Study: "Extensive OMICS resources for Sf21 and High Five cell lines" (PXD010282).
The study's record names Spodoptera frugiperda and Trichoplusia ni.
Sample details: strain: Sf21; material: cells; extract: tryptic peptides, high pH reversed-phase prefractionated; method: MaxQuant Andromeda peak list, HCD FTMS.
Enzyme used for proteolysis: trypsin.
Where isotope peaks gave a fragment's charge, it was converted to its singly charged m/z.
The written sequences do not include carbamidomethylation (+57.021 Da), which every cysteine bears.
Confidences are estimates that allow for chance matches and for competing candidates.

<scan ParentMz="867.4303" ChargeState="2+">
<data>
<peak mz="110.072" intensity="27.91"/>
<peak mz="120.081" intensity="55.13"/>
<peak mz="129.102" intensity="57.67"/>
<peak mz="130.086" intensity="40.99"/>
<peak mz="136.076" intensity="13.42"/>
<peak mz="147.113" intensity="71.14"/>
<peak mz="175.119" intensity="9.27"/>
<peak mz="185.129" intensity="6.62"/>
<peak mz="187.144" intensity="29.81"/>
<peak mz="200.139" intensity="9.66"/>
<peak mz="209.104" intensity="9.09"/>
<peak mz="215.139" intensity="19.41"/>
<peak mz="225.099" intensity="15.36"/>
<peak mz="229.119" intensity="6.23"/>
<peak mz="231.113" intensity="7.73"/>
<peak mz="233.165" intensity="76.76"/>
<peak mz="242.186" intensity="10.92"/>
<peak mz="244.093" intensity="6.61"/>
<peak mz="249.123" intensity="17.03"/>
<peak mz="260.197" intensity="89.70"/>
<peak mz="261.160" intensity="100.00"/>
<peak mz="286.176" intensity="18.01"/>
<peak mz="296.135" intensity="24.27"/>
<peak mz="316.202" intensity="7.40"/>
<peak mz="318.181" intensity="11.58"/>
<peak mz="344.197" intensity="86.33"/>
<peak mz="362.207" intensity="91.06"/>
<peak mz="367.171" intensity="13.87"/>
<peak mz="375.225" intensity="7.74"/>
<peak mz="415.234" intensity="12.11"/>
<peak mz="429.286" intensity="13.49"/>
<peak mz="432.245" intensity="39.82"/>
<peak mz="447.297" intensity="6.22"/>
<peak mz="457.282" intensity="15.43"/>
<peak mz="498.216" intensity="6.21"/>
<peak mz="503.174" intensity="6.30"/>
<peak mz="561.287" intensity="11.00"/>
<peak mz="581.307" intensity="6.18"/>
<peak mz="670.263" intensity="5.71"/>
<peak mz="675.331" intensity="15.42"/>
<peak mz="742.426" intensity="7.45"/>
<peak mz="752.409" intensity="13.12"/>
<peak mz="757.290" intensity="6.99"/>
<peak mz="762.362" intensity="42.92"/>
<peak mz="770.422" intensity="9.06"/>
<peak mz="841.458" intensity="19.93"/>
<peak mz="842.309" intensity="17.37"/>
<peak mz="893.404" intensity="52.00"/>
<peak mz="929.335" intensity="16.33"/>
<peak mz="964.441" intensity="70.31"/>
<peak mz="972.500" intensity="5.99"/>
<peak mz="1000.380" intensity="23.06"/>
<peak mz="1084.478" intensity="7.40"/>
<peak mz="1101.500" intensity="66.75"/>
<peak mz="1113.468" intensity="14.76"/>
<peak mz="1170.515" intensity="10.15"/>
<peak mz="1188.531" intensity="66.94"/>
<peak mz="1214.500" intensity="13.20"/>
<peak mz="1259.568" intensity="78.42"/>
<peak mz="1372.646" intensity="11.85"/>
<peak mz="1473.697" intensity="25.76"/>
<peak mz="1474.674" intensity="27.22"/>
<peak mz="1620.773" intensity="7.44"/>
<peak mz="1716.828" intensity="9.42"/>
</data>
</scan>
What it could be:
  LFTIASHAMSNEGDLK: almost certain
PTMs: none; Calculated mass: 1732.8454 Da; Precursor error: +0.4 ppm; Explained intensity: 88%; Bonds covered: 15 of 15; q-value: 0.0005; Residues the ladder does not order: none
Annotation:
b2: 261.160
b3: 362.207
y2: 260.197
b3-H2O: 344.197
y12: 1259.568
a2: 233.165
y1: 147.113
y9: 964.441
y11: 1188.531
y10: 1101.500
y1-H2O: 129.102
Imm-F: 120.081
y8: 893.404
y7: 762.362
y1-NH3: 130.086
y4: 432.245
internal TI-CO: 187.144
Imm-H: 110.072
b14: 1474.674
y14: 1473.697
internal ASH: 296.135
b8: 841.458
internal TI: 215.139
internal TIA: 286.176
internal FT: 249.123
b4-H2O: 457.282
y6: 675.331
internal SH: 225.099
internal ASHA: 367.171
b7-H2O: 752.409
y13: 1372.646
y5: 561.287
y2-H2O: 242.186
y11-H2O: 1170.515
internal HA: 209.104
b7: 770.422
y3: 375.225
internal FT-H2O: 231.113
a7: 742.426
y15: 1620.773
y10-NH3: 1084.478
internal IA: 185.129
internal NE: 244.093
internal DL: 229.119
b9: 972.500